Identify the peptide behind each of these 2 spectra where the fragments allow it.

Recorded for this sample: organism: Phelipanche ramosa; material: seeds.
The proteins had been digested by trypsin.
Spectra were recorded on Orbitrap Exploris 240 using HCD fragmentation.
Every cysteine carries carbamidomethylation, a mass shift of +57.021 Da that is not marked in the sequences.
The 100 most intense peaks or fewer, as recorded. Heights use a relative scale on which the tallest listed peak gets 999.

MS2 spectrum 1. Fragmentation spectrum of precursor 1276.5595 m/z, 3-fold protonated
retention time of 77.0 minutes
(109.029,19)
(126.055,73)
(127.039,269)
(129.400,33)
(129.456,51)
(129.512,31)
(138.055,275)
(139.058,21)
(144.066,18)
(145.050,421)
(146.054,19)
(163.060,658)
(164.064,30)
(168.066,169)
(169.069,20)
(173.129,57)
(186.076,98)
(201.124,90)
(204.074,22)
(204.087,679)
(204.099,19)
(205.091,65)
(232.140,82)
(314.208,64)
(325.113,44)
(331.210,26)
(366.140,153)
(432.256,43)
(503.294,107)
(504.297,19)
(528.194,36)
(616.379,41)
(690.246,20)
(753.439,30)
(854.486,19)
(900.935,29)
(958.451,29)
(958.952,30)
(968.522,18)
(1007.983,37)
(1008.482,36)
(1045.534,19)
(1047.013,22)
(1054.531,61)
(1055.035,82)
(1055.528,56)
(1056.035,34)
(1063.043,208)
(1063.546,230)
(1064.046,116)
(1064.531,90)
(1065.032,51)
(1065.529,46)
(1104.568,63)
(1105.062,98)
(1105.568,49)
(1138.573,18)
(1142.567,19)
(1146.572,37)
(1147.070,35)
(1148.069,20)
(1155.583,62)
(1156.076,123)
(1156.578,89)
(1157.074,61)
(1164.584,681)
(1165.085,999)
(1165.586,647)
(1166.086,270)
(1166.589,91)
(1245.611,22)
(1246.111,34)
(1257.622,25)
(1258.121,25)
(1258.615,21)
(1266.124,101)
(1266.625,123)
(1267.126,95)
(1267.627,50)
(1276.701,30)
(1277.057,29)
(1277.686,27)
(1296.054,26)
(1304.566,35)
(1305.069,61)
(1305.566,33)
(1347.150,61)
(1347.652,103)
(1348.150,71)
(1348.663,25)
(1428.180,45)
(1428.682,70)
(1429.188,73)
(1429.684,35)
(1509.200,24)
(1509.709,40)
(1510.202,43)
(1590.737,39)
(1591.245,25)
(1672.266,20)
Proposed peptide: TVIVDNNTWNNTHIATVGR plus an N-glycan of composition HexNAc2Hex8 (+1702.581 Da), site not determined (high)
Interpreted peaks: y2+ +GR = 232.140, y3+ +V = 331.210, y4+ +T = 432.256, y5+ +A = 503.294, y6+ +I = 616.379, y7+ +H = 753.439, y8+ +T = 854.486, y9+ +N = 968.522, b2+ +TV = 201.124, b3+ +I = 314.208, a2+ = 173.129, HexNAc fragment = 138.055, HexNAc fragment = 144.066, HexNAc-2H2O = 168.066, HexNAc-H2O = 186.076, HexNAc = 204.087, HexHexNAc = 366.140, Hex2HexNAc = 528.194, Y0++ = 1063.043, Y1++ = 1164.584, Y2++ = 1266.124, Y3++ = 1347.150, Y4++ = 1428.180, Y5++ = 1509.200, HexNAc fragment M+1 = 139.058, HexNAc-2H2O M+1 = 169.069, HexNAc M+1 = 205.091, y5+ M+1 = 504.297, Y0++ M+1 = 1063.546, Y0++ M+2 = 1064.046, Y1++ M+1 = 1165.085, Y1++ M+2 = 1165.586, Y1++ M+3 = 1166.086, Y2++ M+1 = 1266.625, Y2++ M+2 = 1267.126, Y2++ M+3 = 1267.627, Y3++ M+1 = 1347.652, Y3++ M+2 = 1348.150, Y4++ M+1 = 1428.682, Y4++ M+2 = 1429.188, Y4++ M+3 = 1429.684, Y5++ M+1 = 1509.709, Y5++ M+2 = 1510.202

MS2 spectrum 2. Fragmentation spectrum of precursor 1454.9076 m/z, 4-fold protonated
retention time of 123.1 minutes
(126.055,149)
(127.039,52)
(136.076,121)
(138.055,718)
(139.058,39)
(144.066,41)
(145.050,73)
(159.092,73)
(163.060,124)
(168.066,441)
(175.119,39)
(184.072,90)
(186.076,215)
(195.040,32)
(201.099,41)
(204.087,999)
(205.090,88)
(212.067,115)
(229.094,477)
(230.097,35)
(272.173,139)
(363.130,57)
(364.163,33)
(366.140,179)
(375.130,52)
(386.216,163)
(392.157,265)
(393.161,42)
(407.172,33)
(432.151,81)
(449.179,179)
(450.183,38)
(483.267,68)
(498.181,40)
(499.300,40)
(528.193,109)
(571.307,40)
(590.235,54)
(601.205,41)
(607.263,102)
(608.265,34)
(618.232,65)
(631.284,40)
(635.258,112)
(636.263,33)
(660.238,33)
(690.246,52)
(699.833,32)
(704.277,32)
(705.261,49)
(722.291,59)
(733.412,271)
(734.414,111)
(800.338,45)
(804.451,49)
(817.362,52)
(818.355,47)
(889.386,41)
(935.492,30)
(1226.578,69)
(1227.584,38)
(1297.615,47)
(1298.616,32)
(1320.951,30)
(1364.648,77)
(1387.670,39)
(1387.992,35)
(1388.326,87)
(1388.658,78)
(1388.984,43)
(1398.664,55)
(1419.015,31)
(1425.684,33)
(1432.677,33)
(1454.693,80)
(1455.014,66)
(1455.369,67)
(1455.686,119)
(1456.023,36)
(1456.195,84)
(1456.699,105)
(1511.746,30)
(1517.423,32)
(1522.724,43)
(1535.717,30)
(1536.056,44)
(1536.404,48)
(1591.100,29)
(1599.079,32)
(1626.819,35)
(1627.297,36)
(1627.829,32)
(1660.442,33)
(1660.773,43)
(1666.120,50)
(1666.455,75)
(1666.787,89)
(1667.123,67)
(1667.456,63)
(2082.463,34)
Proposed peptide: no peptide assigned